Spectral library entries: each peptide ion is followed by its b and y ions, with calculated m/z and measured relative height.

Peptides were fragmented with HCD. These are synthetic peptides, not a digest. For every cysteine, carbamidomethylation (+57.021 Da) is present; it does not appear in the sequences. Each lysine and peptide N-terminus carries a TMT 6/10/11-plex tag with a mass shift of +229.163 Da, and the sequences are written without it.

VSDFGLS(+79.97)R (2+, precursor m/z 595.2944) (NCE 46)
175.12 / 0.170 <y1>
329.24 / 0.230 <b1>
416.27 / 0.130 <b2>
531.30 / 1.000 <b3>
678.37 / 0.130 <b4>
735.39 / 0.200 <b5>

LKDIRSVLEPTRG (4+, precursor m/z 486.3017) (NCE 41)
215.62 / 0.020 <y4²⁺>
232.14 / 0.020 <y2>
333.19 / 0.030 <y3>
343.25 / 0.040 <b1>
350.76 / 0.040 <b2²⁺>
362.25 / 0.040 <b5³⁺>
391.26 / 0.010 <b6³⁺>
408.27 / 1.000 <b3²⁺>
424.28 / 0.040 <b7³⁺>
430.24 / 0.430 <y4>
461.97 / 0.050 <b8³⁺>
464.82 / 0.070 <b4²⁺>
504.99 / 0.140 <b9³⁺>
507.79 / 0.020 <y9²⁺>
537.34 / 0.040 <b10³⁺>
559.28 / 0.110 <y5>
564.33 / 0.940 <y10²⁺>
571.02 / 0.020 <b11³⁺>
672.37 / 0.120 <y6>
756.98 / 0.030 <b9²⁺>
771.44 / 0.050 <y7>
858.47 / 0.110 <y8>

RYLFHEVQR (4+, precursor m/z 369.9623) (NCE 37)
175.12 / 1.000 <y1>
193.64 / 0.480 <b1²⁺>
275.17 / 0.500 <b2²⁺>
303.18 / 0.810 <y2>
331.71 / 0.530 <b3²⁺>
334.68 / 0.110 <y5²⁺>
359.20 / 0.040 <b6³⁺>
386.27 / 0.250 <b1>
402.25 / 0.770 <y3>
405.25 / 0.710 <b4²⁺>
473.78 / 0.350 <b5²⁺>
531.29 / 0.820 <y4>
538.30 / 0.100 <b6²⁺>
549.33 / 0.160 <b2>
662.42 / 0.530 <b3>
668.35 / 0.110 <y5>
809.49 / 0.450 <b4>
815.42 / 0.050 <y6>

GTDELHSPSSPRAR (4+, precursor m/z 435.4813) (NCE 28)
175.12 / 0.100 <y1>
246.16 / 0.030 <y2>
332.18 / 0.530 <y9³⁺>
369.87 / 0.180 <y10³⁺>
385.72 / 0.560 <y7²⁺>
412.89 / 0.110 <y11³⁺>
429.23 / 1.000 <y8²⁺>
441.73 / 0.200 <b6²⁺>
485.25 / 0.100 <b7²⁺>
497.76 / 0.520 <y9²⁺>
503.27 / 0.300 <b3>
554.30 / 0.050 <y10²⁺>
632.31 / 0.520 <b4>
745.39 / 0.340 <b5>
770.43 / 0.030 <y7>